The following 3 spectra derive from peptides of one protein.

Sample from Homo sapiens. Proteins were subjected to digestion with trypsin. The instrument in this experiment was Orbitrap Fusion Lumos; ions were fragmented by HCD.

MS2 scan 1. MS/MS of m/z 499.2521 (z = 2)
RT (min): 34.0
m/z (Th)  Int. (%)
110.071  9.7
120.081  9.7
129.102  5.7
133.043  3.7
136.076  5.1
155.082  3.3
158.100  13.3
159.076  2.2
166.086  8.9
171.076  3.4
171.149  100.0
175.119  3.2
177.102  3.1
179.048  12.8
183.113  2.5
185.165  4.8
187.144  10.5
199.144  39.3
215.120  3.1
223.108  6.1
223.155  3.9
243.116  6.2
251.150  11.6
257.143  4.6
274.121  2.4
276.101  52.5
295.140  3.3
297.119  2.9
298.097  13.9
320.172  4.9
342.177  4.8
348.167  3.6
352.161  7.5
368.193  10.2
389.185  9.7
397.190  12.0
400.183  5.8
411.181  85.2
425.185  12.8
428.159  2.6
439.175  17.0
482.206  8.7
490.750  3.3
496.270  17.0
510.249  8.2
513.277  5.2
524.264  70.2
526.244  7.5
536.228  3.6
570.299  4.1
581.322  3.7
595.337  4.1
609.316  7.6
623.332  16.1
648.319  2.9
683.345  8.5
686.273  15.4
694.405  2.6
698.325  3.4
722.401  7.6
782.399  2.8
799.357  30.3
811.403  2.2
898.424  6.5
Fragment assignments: Imm-H (110.071); Imm-C(cam) (133.043); a2 (171.149); y1 (179.048); b2 (199.144); y2 (276.101); y3 (389.185); y6++ (400.183); internal IC[+57.0215]H (411.181); internal VIC[+57.0215]H (510.249); internal IC[+57.0215]HL (524.264); y4 (526.244); a5 (581.322); b5 (609.316); y5 (686.273); a6 (694.405); b6 (722.401); y6 (799.357); y7 (898.424)
Likeliest peptide: VVIC[+57.0215]HLPC[+57.0215]
Assignment confidence: high

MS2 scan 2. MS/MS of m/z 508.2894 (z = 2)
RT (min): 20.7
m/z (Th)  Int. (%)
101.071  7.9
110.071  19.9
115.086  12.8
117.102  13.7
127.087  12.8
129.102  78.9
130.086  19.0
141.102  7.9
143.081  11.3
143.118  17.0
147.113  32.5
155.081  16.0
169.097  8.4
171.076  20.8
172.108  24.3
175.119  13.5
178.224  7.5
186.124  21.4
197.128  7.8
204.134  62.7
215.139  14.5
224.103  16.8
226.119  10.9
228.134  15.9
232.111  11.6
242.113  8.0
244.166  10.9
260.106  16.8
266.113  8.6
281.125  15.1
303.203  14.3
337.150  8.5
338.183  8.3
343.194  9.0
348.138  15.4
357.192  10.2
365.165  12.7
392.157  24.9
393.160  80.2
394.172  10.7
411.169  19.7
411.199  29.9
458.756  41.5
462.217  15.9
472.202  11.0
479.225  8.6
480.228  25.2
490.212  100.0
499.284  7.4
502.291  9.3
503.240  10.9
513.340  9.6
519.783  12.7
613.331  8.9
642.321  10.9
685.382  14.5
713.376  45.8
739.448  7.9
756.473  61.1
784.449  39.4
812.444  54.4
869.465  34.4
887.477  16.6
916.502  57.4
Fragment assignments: y1-H2O (129.102); y1-NH3 (130.086); y1 (147.113); y2-H2O (186.124); y2 (204.134); a2 (232.111); b2 (260.106); y3 (303.203); b6++ (357.192); y8++ (458.756); p-H2O++ (499.284); b4 (503.240); y5 (513.340); a6 (685.382); b6 (713.376); y7-NH3 (739.448); y7 (756.473); a7 (784.449); b7 (812.444); b8 (869.465); y8 (916.502)
Likeliest peptide: VC[+57.0215]SRPLVGK
Assignment confidence: high

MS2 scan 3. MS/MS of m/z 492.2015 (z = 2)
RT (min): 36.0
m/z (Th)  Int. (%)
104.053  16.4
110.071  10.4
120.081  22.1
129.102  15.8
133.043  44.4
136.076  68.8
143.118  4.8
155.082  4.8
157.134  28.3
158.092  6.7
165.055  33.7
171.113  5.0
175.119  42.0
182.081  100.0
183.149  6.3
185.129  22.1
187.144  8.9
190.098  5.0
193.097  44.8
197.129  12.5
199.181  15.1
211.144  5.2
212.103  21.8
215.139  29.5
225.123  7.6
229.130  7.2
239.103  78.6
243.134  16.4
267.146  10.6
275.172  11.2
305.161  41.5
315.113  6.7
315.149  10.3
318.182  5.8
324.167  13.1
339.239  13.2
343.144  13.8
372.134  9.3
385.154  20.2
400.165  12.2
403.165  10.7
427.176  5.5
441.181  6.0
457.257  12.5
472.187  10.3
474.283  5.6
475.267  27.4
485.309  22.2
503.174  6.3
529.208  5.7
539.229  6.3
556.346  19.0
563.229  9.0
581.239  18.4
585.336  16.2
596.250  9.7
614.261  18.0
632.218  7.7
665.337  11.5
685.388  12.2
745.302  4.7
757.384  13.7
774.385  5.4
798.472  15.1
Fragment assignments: Imm-M (104.053); Imm-C(cam) (133.043); Imm-Y (136.076); y1 (182.081); internal PGG (212.103); a2 (215.139); b2-H2O (225.123); y2 (239.103); b2 (243.134); internal C[+57.0215]PG (315.113); internal PGGM (343.144); internal C[+57.0215]PGG (372.134); b3-H2O (385.154); internal PGGMG (400.165); b3 (403.165); b5-H2O (539.229); y6 (581.239); b6-H2O (596.250); b6 (614.261); b7 (745.302)
Likeliest peptide: EIC[+57.0215]PGGMGY
Assignment confidence: high

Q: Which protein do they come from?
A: Latent-transforming growth factor beta-binding protein 1 (LTBP1, Q14766).